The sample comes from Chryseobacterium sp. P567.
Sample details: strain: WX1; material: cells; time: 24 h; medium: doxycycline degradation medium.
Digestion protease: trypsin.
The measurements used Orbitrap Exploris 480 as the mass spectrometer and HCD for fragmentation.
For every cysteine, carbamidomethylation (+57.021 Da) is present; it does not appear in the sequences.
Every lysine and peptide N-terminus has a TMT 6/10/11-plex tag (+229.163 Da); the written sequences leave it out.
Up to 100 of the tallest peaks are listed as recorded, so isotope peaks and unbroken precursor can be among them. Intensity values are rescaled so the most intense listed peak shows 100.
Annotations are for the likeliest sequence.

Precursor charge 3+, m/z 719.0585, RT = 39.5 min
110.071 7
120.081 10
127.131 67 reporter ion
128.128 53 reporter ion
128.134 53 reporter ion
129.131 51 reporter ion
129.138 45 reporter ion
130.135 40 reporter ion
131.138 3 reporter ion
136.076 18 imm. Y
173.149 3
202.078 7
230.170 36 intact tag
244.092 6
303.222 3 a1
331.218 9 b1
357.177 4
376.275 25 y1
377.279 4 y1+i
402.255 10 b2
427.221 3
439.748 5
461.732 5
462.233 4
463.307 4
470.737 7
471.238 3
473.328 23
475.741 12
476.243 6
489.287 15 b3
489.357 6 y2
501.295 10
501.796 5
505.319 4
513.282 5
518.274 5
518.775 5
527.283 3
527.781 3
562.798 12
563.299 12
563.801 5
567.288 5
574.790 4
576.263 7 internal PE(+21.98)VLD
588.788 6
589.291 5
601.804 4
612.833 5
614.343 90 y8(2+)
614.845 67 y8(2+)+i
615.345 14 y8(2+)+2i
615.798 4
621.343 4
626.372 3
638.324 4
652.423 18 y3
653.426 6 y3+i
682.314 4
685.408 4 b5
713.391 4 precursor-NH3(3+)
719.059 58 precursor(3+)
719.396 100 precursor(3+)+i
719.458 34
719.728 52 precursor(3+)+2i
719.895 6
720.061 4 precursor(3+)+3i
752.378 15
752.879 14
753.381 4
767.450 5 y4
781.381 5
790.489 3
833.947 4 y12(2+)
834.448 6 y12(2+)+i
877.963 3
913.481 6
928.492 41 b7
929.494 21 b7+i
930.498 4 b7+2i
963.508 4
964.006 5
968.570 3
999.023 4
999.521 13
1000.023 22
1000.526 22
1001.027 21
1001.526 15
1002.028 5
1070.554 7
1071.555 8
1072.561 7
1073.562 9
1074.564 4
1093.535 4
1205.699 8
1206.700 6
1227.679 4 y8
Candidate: TASPVQDPEVLDYLK plus a sodium ion in place of a proton (+21.982 Da), site not determined (90%)